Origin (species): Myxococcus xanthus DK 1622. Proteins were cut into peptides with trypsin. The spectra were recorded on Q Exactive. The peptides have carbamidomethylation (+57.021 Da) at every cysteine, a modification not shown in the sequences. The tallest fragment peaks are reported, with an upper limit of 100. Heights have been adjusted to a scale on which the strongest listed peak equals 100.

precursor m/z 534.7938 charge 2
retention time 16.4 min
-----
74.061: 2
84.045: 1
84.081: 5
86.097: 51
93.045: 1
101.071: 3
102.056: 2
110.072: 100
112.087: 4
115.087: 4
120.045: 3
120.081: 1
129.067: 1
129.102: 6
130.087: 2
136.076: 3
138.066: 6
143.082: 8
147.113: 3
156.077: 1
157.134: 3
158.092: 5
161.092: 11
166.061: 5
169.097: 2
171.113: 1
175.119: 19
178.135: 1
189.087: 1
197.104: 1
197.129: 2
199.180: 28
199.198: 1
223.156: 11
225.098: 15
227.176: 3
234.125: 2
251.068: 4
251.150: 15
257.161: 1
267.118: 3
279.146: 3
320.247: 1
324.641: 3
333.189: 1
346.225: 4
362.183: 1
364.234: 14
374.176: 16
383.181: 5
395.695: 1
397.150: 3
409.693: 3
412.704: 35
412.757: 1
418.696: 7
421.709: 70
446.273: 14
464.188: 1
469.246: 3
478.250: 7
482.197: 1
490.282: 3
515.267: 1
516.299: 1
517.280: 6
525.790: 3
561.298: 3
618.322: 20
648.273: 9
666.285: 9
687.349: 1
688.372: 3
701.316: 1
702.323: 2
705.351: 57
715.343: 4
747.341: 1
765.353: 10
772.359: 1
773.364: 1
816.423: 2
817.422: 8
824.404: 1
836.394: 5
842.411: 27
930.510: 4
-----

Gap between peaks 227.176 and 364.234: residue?
The separation is 137.058, consistent with histidine (H) at residue mass 137.059.

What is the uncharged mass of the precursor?
That works out to 1067.573 Da: (m/z − 1.00728) × 2.

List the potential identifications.
IIHSGDITGR
Confidence: 99%

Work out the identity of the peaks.
* 74.061 = imm(T)
* 86.097 = imm(L/I)
* 110.072 = imm(H)
* 112.087 = imm(R-NH3)
* 158.092 = y1-NH3+
* 175.119 = y1+
* 197.104 = internal HS-CO
* 199.180 = a2+
* 223.156 = internal IH-CO
* 225.098 = internal HS
* 227.176 = b2+
* 251.150 = internal IH
* 333.189 = y3+
* 346.225 = b3-H2O+
* 364.234 = b3+
* 412.704 = y8-H2O++
* 421.709 = y8++
* 446.273 = y4+
* 469.246 = y9-H2O++
* 478.250 = y9++
* 490.282 = b5-H2O+
* 525.790 = p-H2O++
* 561.298 = y5+
* 618.322 = y6+
* 687.349 = y7-H2O+
* 705.351 = y7+
* 824.404 = y8-H2O+
* 842.411 = y8+

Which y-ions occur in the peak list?
y1, y3, y4, y5, y6, y7, y8 and y9.

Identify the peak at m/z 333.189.
The peak at m/z 333.189 is assigned to y3+, which represents the last 3 residues (TGR), charge 1+.

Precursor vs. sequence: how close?
theoretical_mz=534.7935; error=+0.6 ppm.